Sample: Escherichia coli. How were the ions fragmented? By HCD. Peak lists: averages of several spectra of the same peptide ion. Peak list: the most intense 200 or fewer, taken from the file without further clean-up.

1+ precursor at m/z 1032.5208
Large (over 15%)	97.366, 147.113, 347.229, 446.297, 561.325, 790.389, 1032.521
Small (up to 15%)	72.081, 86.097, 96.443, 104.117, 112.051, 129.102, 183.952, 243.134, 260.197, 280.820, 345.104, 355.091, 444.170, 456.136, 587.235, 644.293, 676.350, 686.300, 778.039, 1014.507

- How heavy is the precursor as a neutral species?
  1031.514 Da = 1 × (m/z − 1.00728).

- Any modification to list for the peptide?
  Modified: yes (deamidation on N5).

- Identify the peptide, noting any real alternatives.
  #1 LEGGN(deam)DVSLK	99%

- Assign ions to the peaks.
  72.081 is imm(V), 86.097 is imm(L/I), 129.102 is y1-H2O, 147.113 is y1, 243.134 is b2, 260.197 is y2, 345.104 is int(GGN(deam)D), 347.229 is y3, 446.297 is y4, 561.325 is y5, 587.235 is b6, 676.350 is y6, 686.300 is b7, 790.389 is y8, 1014.507 is p-H2O, 1032.521 is p

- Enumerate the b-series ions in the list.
  b2, b6 and b7.

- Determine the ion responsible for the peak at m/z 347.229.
  The ion at m/z 347.229 is y3, corresponding to the last 3 residues (SLK), charge 1+.

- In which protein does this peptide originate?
  Pyruvate kinase I (pykF, P0AD61), residues 77 to 86.

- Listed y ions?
  y1, y2, y3, y4, y5, y6 and y8.